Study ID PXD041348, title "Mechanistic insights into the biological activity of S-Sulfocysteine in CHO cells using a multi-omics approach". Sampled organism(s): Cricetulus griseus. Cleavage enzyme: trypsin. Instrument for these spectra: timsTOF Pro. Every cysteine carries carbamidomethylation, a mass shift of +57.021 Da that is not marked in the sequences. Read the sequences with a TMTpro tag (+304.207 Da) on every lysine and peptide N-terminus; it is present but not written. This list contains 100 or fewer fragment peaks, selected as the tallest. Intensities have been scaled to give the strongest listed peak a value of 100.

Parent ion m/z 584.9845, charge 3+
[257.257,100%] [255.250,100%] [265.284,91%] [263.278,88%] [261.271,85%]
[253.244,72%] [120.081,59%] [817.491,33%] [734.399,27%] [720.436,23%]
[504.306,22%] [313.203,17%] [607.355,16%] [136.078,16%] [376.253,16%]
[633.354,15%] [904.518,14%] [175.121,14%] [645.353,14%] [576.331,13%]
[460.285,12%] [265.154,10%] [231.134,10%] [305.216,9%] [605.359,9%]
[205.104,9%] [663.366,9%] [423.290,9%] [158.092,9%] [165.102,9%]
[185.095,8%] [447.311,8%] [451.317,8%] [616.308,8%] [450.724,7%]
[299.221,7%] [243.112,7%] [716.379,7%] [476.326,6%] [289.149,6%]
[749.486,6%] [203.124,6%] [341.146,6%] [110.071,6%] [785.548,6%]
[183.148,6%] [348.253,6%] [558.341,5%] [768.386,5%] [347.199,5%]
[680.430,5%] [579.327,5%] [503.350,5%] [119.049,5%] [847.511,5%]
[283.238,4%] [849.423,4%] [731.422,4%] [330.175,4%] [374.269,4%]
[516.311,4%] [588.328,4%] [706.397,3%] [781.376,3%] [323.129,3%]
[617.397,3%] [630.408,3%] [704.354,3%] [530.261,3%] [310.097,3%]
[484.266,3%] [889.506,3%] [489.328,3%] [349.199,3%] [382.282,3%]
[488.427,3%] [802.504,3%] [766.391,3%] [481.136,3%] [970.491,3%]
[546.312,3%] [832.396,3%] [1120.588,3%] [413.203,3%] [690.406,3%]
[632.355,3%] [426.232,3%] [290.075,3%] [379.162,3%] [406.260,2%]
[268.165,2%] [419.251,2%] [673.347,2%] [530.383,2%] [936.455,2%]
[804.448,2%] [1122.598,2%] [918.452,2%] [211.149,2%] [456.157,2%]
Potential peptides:
#1 AQETDSPLFLATR [99%]
Calculated mass: 1751.9379 Da
Error: -3.5 ppm
Bond coverage: 11 of 12
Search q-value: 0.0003
Ion assignments:
* 120.081 = imm. F
* 817.491 = y7+
* 734.399 = b4+
* 720.436 = y6+
* 504.306 = b2+
* 607.355 = y5+
* 376.253 = b1+
* 633.354 = b3+
* 904.518 = y8+
* 175.121 = y1+
* 460.285 = y4+
* 605.359 = a3+
* 158.092 = y1-NH3+
* 165.102 = y3-H2O++
* 616.308 = y11-H2O++
* 716.379 = b4-H2O+
* 348.253 = a1+
* 347.199 = y3+
* 849.423 = b5+
* 330.175 = y3-NH3+
* 706.397 = a4+
* 832.396 = b5-NH3+
* 1120.588 = y10+
* 413.203 = internal-DSPL
* 936.455 = b6+
* 918.452 = b6-H2O+